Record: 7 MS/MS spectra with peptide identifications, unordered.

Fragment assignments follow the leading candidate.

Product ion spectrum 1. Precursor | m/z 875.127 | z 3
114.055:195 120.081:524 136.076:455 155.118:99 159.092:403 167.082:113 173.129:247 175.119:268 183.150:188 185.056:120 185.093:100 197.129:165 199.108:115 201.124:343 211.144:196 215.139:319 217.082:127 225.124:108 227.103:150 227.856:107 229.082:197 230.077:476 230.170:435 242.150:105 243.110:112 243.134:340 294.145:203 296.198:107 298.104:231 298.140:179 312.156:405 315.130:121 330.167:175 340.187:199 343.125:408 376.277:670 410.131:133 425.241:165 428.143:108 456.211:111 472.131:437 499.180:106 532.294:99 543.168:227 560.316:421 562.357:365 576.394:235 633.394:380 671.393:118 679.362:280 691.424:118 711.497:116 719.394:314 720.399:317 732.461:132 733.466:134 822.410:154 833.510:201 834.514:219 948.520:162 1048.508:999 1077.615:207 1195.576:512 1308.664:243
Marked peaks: 376.277 (y1 +K[TMT6plex]), 576.394 (y3 +SL), 691.424 (y4 +D), 948.520 (y6 +EQ), 114.055 (b1 +[Acetyl]-A), 229.082 (b2 +D), 343.125 (b3 +N), 456.211 (b4 +L), 315.130 (a3), 230.170 (intact tag)
Possible identities: {"[Acetyl]-ADNLEPLEPSLQNLVEQDSLK[TMT6plex]": "90%"}
Intensity explained: 17%
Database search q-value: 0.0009
Protein: ATPase ASNA1 homolog (CG1598, Q7JWD3)

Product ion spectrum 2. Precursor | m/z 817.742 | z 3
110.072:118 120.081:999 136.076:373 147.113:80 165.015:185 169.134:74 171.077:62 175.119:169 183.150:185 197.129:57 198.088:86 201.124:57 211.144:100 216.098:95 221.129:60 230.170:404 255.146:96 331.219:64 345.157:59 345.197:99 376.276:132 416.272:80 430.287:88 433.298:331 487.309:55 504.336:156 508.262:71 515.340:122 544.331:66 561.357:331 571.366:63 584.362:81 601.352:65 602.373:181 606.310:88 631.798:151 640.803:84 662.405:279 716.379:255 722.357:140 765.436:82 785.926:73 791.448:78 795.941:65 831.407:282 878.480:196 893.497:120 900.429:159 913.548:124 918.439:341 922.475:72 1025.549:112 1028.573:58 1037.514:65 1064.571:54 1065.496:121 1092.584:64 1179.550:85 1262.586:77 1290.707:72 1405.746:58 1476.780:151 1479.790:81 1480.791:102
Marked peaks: 376.276 (y1 +K[TMT6plex]), 433.298 (y2 +G), 504.336 (y3 +A), 561.357 (y4 +G), 662.405 (y5 +T), 791.448 (y6 +E), 878.480 (y7 +S), 1025.549 (y8 +F), 331.219 (b1 +[TMT6plex]-T), 430.287 (b2 +V), 487.309 (b3 +G), 544.331 (b4 +G), 601.352 (b5 +G), 716.379 (b6 +D), 416.272 (y2-NH3), 900.429 (b8-NH3), 1262.586 (b11-NH3), 120.081 (imm. F), 230.170 (intact tag)
Possible identities: {"[TMT6plex]-TVGGGDNSFNTFFSETGAGK[TMT6plex]": "99%"}
Intensity explained: 44%
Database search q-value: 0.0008
Protein: Tubulin alpha chain (K7WSB4)

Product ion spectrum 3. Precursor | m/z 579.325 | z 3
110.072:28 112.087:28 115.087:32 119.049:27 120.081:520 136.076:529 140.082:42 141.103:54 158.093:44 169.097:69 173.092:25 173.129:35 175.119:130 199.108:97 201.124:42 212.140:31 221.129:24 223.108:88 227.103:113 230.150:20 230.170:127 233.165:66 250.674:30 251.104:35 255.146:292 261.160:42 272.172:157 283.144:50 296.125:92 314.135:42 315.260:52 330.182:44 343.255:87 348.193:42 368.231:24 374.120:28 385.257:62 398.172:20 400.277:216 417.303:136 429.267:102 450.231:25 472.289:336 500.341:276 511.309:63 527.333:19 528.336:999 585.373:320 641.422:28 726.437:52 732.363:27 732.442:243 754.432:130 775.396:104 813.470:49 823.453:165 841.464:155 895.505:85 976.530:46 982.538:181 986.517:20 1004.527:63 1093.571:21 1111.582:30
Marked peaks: 175.119 (y1 +R), 272.172 (y2 +P), 385.257 (y3 +L), 472.289 (y4 +S), 585.373 (y5 +L), 732.442 (y6 +F), 895.505 (y7 +Y), 982.538 (y8 +S), 1111.582 (y9 +E), 343.255 (b1 +[TMT6plex]-L), 400.277 (b2 +G), 528.336 (b3 +Q), 754.432 (b5 +PE), 841.464 (b6 +S), 1004.527 (b7 +Y), 158.093 (y1-NH3), 255.146 (y2-NH3), 368.231 (y3-NH3), 1093.571 (y9-H2O), 511.309 (b3-NH3), 823.453 (b6-H2O), 986.517 (b7-H2O), 315.260 (a1), 500.341 (a3), 726.437 (a5), 813.470 (a6), 976.530 (a7), 173.129 (int(LS-CO)), 199.108 (int(PE-CO)), 201.124 (int(LS)), 223.108 (int(SY-CO)), 227.103 (int(PE)), 233.165 (int(FL-CO)), 251.104 (int(SY)), 261.160 (int(FL)), 296.125 (int(PES-H2O)), 314.135 (int(PES)), 330.182 (int(FLS-H2O)), 348.193 (int(FLS)), 398.172 (int(SYF)), 112.087 (imm. R-NH3), 120.081 (imm. F), 136.076 (imm. Y), 230.170 (intact tag)
Possible identities: {"[TMT6plex]-LGQPESYFLSLPR": "99%"}
Intensity explained: 87%
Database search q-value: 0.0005
Protein: FI04487p (Kyat, Q8SXC2)

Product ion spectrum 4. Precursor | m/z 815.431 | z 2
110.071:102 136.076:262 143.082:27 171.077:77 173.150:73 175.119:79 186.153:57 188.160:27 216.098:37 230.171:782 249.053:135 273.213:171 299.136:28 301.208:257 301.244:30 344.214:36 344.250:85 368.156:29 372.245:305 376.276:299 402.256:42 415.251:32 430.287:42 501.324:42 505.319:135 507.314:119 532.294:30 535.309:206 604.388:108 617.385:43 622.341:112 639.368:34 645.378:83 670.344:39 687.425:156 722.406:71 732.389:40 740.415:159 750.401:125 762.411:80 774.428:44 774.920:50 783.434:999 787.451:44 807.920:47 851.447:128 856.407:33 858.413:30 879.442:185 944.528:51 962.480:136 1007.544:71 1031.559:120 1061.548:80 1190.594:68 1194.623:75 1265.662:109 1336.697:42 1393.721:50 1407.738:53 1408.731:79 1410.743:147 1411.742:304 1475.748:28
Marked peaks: 376.276 (y1 +K[TMT6plex]), 505.319 (y2 +E), 604.388 (y3 +V), 301.208 (b1 +[TMT6plex]-A), 372.245 (b2 +A), 535.309 (b3 +Y), 622.341 (b4 +S), 750.401 (b5 +Q), 879.442 (b6 +E), 687.425 (y4-CH4SO), 944.528 (y6-CH4SO), 1031.559 (y7-CH4SO), 1194.623 (y8-CH4SO), 1265.662 (y9-CH4SO), 732.389 (b5-H2O), 962.480 (b7-CH4SO), 1061.548 (b8-CH4SO), 1190.594 (b9-CH4SO), 273.213 (a1), 344.250 (a2), 507.314 (a3), 722.406 (a5), 851.447 (a6), 783.434 (prec-CH4SO++), 136.076 (imm. Y), 230.171 (intact tag)
Possible identities: {"[TMT6plex]-AAYSQEM[Oxidation]VEK[TMT6plex]": "99%"}
Intensity explained: 68%
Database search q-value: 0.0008
Protein: FACT complex subunit Ssrp1 (Ssrp, Q05344)

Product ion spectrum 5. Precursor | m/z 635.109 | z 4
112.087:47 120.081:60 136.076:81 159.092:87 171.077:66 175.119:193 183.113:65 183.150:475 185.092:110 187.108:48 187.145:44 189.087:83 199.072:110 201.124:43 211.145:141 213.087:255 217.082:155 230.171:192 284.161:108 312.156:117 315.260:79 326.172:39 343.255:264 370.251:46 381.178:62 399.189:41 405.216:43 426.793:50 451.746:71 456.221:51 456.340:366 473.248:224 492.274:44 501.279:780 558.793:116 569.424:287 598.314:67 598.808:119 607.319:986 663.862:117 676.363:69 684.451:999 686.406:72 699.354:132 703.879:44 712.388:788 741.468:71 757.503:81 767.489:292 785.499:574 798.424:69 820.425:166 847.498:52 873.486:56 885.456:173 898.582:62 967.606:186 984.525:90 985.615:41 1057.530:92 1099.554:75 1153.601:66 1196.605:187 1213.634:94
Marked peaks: 175.119 (y1 +R), 473.248 (y4 +PSN), 451.746 (y8++), 501.279 (y9++ +V), 558.793 (y10++ +D), 1213.634 (y11 +P), 607.319 (y11++), 405.216 (y11+++), 663.862 (y12++ +L), 712.388 (y13++ +P), 820.425 (y15++ +SE), 343.255 (b1 +[TMT6plex]-I), 456.340 (b2 +L), 569.424 (b3 +L), 684.451 (b4 +D), 785.499 (b5 +T), 898.582 (b6 +L), 985.615 (b7 +S), 456.221 (y4-NH3), 699.354 (y6-NH3), 798.424 (y7-NH3), 885.456 (y8-NH3), 984.525 (y9-NH3), 492.274 (y9-H2O++), 1099.554 (y10-NH3), 1196.605 (y11-NH3), 598.314 (y11-H2O++), 598.808 (y11-NH3++), 703.879 (y13-NH3++), 767.489 (b5-H2O), 967.606 (b7-H2O), 315.260 (a1), 757.503 (a5), 183.113 (int(LS-H2O)), 183.150 (int(PL-CO)), 185.092 (int(PS)), 187.108 (int(VS)), 189.087 (int(DT-CO)), 199.072 (int(DT-H2O)), 201.124 (int(LS)), 211.145 (int(PL)), 213.087 (int(PD)), 217.082 (int(DT)), 312.156 (int(PDV)), 326.172 (int(LPD)), 399.189 (int(PDVS)), 112.087 (imm. R-NH3), 230.171 (intact tag)
Possible identities: {"[TMT6plex]-ILLDTLSEPLPDVSVSRPSNR": "99%"}
Intensity explained: 90%
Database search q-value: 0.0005
Protein: Methionine--tRNA ligase, mitochondrial (MetRS-m, Q9VFL5)

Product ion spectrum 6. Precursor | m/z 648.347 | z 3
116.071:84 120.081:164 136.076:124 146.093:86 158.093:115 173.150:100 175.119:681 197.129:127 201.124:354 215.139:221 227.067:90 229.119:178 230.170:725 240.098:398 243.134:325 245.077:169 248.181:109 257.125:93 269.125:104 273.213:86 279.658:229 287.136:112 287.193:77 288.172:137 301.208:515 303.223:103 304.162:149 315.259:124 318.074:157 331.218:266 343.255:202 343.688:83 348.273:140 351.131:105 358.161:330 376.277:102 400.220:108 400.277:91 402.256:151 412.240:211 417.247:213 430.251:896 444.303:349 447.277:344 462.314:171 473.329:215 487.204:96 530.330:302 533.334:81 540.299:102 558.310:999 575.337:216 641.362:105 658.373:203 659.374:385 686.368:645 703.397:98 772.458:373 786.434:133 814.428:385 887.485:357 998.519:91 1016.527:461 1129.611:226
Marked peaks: 175.119 (y1 +R), 304.162 (y2 +E), 417.247 (y3 +L), 530.330 (y4 +L), 659.374 (y5 +E), 772.458 (y6 +I), 887.485 (y7 +D), 1016.527 (y8 +E), 1129.611 (y9 +L), 301.208 (b1 +[TMT6plex]-A), 430.251 (b2 +E), 558.310 (b3 +Q), 686.368 (b4 +Q), 814.428 (b5 +Q), 158.093 (y1-NH3), 287.136 (y2-NH3), 400.220 (y3-NH3), 641.362 (y5-H2O), 998.519 (y8-H2O), 412.240 (b2-H2O), 540.299 (b3-H2O), 273.213 (a1), 402.256 (a2), 658.373 (a4), 786.434 (a5), 201.124 (int(DI-CO)), 215.139 (int(LE-CO)), 227.067 (int(ED-H2O)), 229.119 (int(DI)), 243.134 (int(LE)), 245.077 (int(ED)), 257.125 (int(QQ)), 358.161 (int(LED)), 487.204 (int(EDIE)), 230.170 (intact tag)
Possible identities: {"[TMT6plex]-AEQQQLEDIELLER": "99%"}
Intensity explained: 70%
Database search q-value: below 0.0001
Protein: Laminin subunit gamma-1 (LanB2, P15215)

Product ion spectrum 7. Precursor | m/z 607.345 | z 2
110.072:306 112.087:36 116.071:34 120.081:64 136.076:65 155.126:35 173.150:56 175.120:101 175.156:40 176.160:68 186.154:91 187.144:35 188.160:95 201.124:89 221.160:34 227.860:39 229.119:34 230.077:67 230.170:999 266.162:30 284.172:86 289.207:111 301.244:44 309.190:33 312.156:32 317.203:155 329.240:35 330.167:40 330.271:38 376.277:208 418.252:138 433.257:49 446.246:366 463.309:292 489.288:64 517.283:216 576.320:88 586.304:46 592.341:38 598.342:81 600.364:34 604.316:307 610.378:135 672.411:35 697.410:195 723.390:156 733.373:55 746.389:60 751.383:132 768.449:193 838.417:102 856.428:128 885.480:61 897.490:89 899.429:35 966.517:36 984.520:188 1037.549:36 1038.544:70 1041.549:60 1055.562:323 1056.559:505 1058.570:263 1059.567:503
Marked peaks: 376.277 (y1 +K[TMT6plex]), 463.309 (y2 +S), 610.378 (y3 +F), 697.410 (y4 +S), 768.449 (y5 +A), 897.490 (y6 +E), 317.203 (b1 +[TMT6plex]-S), 446.246 (b2 +E), 517.283 (b3 +A), 604.316 (b4 +S), 751.383 (b5 +F), 838.417 (b6 +S), 586.304 (b4-H2O), 733.373 (b5-H2O), 289.207 (a1), 418.252 (a2), 489.288 (a3), 576.320 (a4), 723.390 (a5), 598.342 (prec-H2O++), 120.081 (imm. F), 230.170 (intact tag)
Possible identities: {"[TMT6plex]-SEASFSK[TMT6plex]": "99%"}
Intensity explained: 51%
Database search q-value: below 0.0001

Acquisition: The sample was taken from Drosophila melanogaster. EdU pulse (about 10 min) or thymidine chase (30 min), formaldehyde fixation, click biotinylation, streptavidin capture; trypsin digestion, TMT10plex labelling, MudPIT LC-MS/MS on Exploris 480 (embryos) or Q Exactive HF (S2 cells), Proteome Discoverer search results. Recorded for this sample: extract: iPOND streptavidin pull-down of EdU-labelled nascent chromatin; multiplexed conditions: EdU pulse and thymidine chase replicates. The enzyme used for digestion was trypsin. Fragmentation | HCD.